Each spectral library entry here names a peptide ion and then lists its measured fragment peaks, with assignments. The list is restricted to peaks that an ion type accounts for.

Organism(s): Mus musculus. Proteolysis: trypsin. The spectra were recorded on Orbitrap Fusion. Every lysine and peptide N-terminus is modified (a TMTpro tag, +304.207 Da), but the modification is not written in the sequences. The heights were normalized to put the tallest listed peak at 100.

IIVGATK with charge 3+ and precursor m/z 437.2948
305.215 32 tag ion
390.305 35 a1
418.300 100 b1
451.321 30 y1
503.390 5 a2
531.384 60 b2
552.369 12 y2
662.416 8 y4-H2O
680.427 5 y4
687.475 10 b4
Conf.: almost certain